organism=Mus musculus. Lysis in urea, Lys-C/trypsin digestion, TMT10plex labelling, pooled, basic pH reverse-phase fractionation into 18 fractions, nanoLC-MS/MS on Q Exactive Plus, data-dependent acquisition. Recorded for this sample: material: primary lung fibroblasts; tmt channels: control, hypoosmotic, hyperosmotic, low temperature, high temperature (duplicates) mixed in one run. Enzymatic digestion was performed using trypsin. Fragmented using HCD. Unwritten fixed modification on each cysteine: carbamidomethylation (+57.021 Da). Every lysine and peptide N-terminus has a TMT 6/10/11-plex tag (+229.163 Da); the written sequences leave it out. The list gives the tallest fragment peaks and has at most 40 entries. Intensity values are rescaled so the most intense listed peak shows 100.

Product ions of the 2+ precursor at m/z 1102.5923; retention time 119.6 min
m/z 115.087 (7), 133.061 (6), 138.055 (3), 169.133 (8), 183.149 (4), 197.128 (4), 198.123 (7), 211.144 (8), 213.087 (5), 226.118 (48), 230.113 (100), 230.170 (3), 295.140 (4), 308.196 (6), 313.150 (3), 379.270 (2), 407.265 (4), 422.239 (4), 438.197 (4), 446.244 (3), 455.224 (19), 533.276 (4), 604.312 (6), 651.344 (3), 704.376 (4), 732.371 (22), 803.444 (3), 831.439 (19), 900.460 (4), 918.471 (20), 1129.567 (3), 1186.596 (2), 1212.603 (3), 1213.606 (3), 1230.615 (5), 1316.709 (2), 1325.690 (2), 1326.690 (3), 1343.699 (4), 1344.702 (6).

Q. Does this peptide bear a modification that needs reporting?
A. No modifications to list.

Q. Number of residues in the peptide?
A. Residues: 19.

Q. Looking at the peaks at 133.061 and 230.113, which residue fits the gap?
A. With a residue mass of 97.053, proline (P) matches the gap of 97.052.

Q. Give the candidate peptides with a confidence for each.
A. SESAQVSPNTIPLPVPQPN, very high

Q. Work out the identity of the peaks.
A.
m/z 230.113: y(2)
m/z 226.118: int. PQ
m/z 732.371: b(5)
m/z 918.471: b(7)
m/z 455.224: y(4)
m/z 831.439: b(6)
m/z 211.144: int. IP
m/z 169.133: int. PV-28
m/z 198.123: int. PQ-28
m/z 604.312: b(4)
m/z 133.061: y(1)
m/z 1344.702: b(11) 13C
m/z 308.196: int. PLP
m/z 1230.615: b(10)
m/z 213.087: y(2)-17
m/z 438.197: y(4)-17
m/z 197.128: int. PV
m/z 704.376: a(5)
m/z 295.140: int. PNT-18
m/z 422.239: int. PVPQ
m/z 407.265: int. PLPV
m/z 1343.699: b(11)
m/z 900.460: b(7)-18
m/z 533.276: b(3)
m/z 183.149: int. IP-28
m/z 230.170: whole tag
m/z 446.244: b(2)
m/z 1213.606: b(10)-18 13C
m/z 1326.690: b(11)-18 13C
m/z 1129.567: b(9)
m/z 1212.603: b(10)-18
m/z 313.150: int. PNT
m/z 803.444: a(6)
m/z 651.344: y(6)
m/z 1325.690: b(11)-18